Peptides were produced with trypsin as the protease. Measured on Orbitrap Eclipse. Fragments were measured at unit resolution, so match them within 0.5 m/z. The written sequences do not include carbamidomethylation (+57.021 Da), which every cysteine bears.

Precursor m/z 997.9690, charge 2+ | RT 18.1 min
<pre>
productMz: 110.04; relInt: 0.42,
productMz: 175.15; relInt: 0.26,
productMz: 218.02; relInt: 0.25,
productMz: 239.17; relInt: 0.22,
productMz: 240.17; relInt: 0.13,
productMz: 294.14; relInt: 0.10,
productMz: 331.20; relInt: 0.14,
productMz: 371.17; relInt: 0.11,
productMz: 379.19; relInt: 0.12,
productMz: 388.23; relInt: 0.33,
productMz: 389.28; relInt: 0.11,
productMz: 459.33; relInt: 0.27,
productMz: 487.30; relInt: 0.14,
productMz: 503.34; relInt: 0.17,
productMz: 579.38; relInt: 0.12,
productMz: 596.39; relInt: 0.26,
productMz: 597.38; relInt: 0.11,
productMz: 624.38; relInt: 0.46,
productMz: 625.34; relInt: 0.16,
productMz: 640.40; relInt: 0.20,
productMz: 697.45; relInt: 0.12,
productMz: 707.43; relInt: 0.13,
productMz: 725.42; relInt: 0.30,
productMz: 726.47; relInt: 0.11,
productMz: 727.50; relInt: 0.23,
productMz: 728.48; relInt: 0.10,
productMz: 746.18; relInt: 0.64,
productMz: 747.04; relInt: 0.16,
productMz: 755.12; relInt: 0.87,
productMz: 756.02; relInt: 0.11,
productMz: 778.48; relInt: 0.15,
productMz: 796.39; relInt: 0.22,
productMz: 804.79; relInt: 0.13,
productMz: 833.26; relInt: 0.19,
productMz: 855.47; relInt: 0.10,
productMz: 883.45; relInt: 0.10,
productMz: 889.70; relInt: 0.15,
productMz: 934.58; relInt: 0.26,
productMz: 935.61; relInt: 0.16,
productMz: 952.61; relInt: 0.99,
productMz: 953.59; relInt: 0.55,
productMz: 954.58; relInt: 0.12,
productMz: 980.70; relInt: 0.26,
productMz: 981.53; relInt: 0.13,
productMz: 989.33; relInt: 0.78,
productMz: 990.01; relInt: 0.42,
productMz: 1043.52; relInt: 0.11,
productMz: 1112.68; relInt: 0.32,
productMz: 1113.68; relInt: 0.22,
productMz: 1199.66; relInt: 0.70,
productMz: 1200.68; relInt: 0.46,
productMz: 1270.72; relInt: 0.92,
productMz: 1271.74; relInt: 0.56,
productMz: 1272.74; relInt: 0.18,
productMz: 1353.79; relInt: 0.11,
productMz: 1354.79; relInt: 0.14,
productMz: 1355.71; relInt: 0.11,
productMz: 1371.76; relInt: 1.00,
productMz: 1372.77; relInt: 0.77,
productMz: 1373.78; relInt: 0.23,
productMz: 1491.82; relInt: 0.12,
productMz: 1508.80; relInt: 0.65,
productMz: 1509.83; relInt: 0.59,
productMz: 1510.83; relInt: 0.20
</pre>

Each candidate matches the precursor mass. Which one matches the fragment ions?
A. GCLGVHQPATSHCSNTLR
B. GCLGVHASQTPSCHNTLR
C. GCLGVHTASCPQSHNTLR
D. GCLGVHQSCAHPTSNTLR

Answer: C
Matches (b and y ions) = 15 for A, 17 for B, 27 for C and 15 for D.

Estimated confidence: firm
Fragment matches:
ion	m/z
imm H	110.04
y1	175.15
b2	218.02
b3	331.20
b4	388.23
a5	459.33
b5	487.30
y4	503.34
a6	596.39
b6	624.38
b6 isotope	625.34
y5	640.40
a7	697.45
b7-H2O	707.43
b7	725.42
b7 isotope	726.47
y6	727.50
y6 isotope	728.48
y13 2+	755.12
b8-H2O	778.48
b8	796.39
y15 2+	833.26
y7	855.47
b9	883.45
y16 2+	889.70
y8-H2O	934.58
y8-H2O isotope	935.61
y8	952.61
y8 isotope	953.59
precursor-H2O 2+	989.33
b10	1043.52
y9	1112.68
y9 isotope	1113.68
y10	1199.66
y10 isotope	1200.68
y11	1270.72
y11 isotope	1271.74
y12-H2O	1353.79
y12-NH3	1354.79
b13	1355.71
y12	1371.76
y12 isotope	1372.77
y13-NH3	1491.82
y13	1508.80
y13 isotope	1509.83